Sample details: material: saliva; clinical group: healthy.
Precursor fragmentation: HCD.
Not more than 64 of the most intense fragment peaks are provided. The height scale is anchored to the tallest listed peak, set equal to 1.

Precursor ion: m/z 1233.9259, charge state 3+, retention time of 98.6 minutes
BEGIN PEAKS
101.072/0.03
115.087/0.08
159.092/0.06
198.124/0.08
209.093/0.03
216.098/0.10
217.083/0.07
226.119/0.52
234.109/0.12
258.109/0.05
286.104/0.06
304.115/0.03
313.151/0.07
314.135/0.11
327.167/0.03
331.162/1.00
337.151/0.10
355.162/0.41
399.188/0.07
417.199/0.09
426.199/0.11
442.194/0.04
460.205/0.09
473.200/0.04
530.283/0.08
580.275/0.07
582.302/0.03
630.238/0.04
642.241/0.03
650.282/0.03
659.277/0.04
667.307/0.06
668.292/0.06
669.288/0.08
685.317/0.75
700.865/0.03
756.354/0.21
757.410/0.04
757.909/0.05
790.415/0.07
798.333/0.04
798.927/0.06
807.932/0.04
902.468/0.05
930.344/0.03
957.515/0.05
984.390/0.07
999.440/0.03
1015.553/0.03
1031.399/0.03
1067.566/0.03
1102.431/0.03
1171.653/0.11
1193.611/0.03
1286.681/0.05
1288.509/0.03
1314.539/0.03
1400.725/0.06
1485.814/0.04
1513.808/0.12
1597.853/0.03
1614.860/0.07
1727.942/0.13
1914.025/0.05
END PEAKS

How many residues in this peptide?
Number of residues: 34.

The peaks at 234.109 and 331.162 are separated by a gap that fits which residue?
Here the gap is 97.053, a match for proline (P) with its residue mass of 97.053.

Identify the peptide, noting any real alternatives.
DSTLIMQLLRDNLTLWTADNAGEEGGEAPQEPQS, 99%

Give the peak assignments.
101.072 → Imm-Q
159.092 → Imm-W
198.124 → PQ-28 internal
216.098 → y2-18
217.083 → y2-17
226.119 → PQ internal
234.109 → y2
258.109 → QE internal
286.104 → b3-18
304.115 → b3
313.151 → y3-18
314.135 → y3-17
331.162 → y3
337.151 → PQE-18 internal
355.162 → PQE internal
399.188 → b4-18
417.199 → b4
426.199 → EAPQ internal
442.194 → y4-18
460.205 → y4
530.283 → b5
580.275 → PQEPQ internal
667.307 → y6-18
668.292 → y6-17
685.317 → y6
700.865 → b12^2+
756.354 → y7
757.410 → b13^2+
757.909 → b13^2+ isotope
798.927 → b14-18^2+
807.932 → b14^2+
902.468 → b8
957.515 → b16^2+
999.440 → y10
1015.553 → b9
1171.653 → b10
1193.611 → b21^2+
1286.681 → b11
1314.539 → y13
1400.725 → b12
1485.814 → a13
1513.808 → b13
1614.860 → b14
1727.942 → b15
1914.025 → b16

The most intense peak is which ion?
m/z 331.162 is identified as y3, representing the last 3 residues (PQS), charge 1+.

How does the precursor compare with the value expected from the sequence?
The calculated value is m/z 1233.9196, and the resulting error is +5.1 ppm.

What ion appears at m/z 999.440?
m/z 999.440, ion y10, the last 10 residues (GGEAPQEPQS), charge 1+.